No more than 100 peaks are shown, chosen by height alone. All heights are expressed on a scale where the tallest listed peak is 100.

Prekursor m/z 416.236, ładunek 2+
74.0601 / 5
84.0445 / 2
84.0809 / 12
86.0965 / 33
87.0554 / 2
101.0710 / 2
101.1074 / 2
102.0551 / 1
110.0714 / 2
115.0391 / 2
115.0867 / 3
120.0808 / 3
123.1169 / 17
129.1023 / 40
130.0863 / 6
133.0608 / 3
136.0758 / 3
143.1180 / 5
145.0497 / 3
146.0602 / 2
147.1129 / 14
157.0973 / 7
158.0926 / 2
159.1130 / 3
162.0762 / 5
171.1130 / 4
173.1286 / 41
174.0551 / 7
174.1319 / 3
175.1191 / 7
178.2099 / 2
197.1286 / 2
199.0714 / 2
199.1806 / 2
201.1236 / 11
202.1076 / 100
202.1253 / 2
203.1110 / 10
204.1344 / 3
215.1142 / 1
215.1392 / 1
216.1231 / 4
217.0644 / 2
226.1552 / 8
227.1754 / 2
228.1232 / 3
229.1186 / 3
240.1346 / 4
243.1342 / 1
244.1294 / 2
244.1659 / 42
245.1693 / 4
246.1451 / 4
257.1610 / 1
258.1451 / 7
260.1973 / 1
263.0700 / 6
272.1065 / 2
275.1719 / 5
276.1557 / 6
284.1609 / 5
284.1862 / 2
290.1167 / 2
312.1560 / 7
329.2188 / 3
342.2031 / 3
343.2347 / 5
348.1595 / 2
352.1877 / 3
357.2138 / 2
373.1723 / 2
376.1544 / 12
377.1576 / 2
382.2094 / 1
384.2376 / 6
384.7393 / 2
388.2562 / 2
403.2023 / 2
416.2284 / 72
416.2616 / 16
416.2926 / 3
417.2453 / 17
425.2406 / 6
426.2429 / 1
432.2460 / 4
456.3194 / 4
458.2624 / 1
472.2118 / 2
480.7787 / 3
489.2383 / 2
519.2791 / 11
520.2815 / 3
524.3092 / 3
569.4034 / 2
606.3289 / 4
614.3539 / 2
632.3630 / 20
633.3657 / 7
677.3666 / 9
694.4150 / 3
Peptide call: M[Oxidation]DILVPK [0.99]
PTMs: oxidation on M1; Formula: C37H66N8O11S; Matched intensity: 30%; Bond coverage: 5 of 6; Order not shown by the fragments: M1-D2
Fragment matches: Imm-K-NH3 = 84.0809, Imm-L/I = 86.0965, Imm-K = 101.1074, y1-H2O = 129.1023, y1-NH3 = 130.0863, y1 = 147.1129, b2-CH4SO = 199.0714, y2-H2O = 226.1552, y2 = 244.1659, y2 isotope = 245.1693, b2 = 263.0700, b3-CH4SO = 312.1560, int. DIL = 342.2031, y3 = 343.2347, a3 = 348.1595, b3 = 376.1544, b3 isotope = 377.1576, p-CH4SO++ = 384.2376, p-CH4SO++ isotope = 384.7393, b4-CH4SO = 425.2406, b4-CH4SO isotope = 426.2429, y4 = 456.3194, b4 = 489.2383, b5-CH4SO = 524.3092, y5 = 569.4034

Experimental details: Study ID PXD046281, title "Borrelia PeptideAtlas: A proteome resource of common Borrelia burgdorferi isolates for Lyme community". The sample derives from Borreliella burgdorferi. Sample details: run type: fraction series; strain: B31-5A4; extract: total proteome, high pH reversed-phase fractionation; fraction: fraction 10.